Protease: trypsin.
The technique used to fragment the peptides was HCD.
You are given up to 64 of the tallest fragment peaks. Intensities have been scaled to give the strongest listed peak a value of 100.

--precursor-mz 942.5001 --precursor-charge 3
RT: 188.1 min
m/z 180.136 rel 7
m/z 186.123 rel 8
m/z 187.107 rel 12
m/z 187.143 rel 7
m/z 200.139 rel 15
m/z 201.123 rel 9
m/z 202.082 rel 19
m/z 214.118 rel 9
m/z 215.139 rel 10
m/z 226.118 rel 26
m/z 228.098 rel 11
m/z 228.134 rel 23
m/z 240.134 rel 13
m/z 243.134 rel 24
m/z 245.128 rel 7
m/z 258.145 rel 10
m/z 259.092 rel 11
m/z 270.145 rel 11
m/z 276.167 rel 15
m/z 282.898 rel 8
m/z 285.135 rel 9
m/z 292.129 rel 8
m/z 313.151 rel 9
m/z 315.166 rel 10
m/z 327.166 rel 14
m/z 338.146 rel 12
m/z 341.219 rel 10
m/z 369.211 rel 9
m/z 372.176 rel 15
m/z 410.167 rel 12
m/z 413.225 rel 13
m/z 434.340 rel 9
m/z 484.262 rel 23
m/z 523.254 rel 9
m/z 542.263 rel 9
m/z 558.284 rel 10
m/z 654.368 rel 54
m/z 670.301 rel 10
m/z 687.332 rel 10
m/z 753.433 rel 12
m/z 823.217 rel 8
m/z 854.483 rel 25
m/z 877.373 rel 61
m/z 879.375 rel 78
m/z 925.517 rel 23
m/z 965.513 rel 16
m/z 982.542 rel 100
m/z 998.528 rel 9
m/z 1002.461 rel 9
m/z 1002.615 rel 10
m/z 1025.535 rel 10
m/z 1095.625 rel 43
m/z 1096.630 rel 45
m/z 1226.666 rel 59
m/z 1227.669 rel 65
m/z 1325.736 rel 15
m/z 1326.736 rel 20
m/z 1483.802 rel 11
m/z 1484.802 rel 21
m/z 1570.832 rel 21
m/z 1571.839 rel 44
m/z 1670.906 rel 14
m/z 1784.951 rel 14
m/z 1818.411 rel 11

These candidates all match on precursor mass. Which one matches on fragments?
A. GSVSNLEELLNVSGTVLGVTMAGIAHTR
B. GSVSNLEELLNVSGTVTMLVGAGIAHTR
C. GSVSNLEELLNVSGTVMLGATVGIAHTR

C - GSVSNLEELLNVSGTVMLGATVGIAHTR. Per candidate, the matched b and y ions number 10 for A, 10 for B and 15 for C.

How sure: firm
Explained peaks: 186.123 -> int. NV-CO, 187.107 -> int. SV, 200.139 -> int. NL-CO, 201.123 -> int. TV, 202.082 -> int. SN, 214.118 -> int. NV, 215.139 -> int. LE-CO, 226.118 -> b3-H2O, 228.134 -> int. NL, 240.134 -> int. GTV-H2O, 243.134 -> int. LE, 258.145 -> int. GTV, 259.092 -> int. EE, 276.167 -> y2, 313.151 -> b4-H2O, 315.166 -> int. SNL, 341.219 -> int. LLN, 372.176 -> int. LEE, 413.225 -> y3, 484.262 -> y4, 558.284 -> b6, 654.368 -> y6, 670.301 -> b7-NH3, 687.332 -> b7, 753.433 -> y7, 854.483 -> y8, 925.517 -> y9, 965.513 -> y10-NH3, 982.542 -> y10, 1095.625 -> y11, 1096.630 -> y11 isotope, 1226.666 -> y12, 1227.669 -> y12 isotope, 1325.736 -> y13, 1326.736 -> y13 isotope, 1483.802 -> y15, 1570.832 -> y16